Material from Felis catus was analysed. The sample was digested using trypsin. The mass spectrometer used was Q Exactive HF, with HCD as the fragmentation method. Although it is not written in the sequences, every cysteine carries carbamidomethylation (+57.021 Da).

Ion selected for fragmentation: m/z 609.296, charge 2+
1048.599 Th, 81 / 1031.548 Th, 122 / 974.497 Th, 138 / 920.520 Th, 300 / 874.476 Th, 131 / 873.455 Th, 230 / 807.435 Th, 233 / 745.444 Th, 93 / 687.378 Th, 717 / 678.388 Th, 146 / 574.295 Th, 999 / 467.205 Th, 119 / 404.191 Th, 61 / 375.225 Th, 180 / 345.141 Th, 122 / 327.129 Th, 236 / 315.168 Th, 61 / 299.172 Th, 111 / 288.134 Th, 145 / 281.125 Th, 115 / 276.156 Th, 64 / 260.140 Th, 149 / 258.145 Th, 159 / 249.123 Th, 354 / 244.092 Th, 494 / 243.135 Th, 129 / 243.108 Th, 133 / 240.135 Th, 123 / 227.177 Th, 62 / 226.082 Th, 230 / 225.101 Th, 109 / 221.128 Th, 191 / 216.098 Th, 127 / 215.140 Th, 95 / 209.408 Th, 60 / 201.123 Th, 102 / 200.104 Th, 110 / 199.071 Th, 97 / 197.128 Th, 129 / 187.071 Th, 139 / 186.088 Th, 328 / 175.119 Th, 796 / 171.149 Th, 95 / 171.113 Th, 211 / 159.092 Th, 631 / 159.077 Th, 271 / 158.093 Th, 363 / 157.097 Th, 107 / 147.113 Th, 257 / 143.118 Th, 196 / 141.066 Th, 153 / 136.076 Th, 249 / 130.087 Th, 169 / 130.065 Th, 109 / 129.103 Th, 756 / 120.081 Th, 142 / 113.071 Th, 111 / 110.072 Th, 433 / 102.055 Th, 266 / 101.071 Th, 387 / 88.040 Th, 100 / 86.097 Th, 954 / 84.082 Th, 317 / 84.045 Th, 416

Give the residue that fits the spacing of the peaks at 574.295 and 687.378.
Spacing 113.083 -> leucine or isoleucine (L/I), residue mass 113.084.

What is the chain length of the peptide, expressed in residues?
The peptide has 10 residues.

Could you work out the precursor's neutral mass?
In daltons, 1216.577, from (m/z − 1.00728) × 2.

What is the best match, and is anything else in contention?
ENTWIGLNDR (99%)

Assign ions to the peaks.
175.119 (y1 +R) | 404.191 (y3 +ND) | 574.295 (y5 +GL) | 687.378 (y6 +I) | 873.455 (y7 +W) | 974.497 (y8 +T) | 244.092 (b2 +EN) | 345.141 (b3 +T) | 158.093 (y1-NH3) | 226.082 (b2-H2O) | 327.129 (b3-H2O) | 102.055 (a1) | 216.098 (a2) | 260.140 (internal-TW-CO) | 288.134 (internal-TW) | 84.045 (Imm-E-H2O) | 86.097 (Imm-L/I) | 88.040 (Imm-D) | 159.092 (Imm-W)
Likely co-fragmented peptide: VAQLEQVYIR [z=2] - 171.113 (b2) | 299.172 (b3) | 678.388 (y5) | 807.435 (y6) | 920.520 (y7)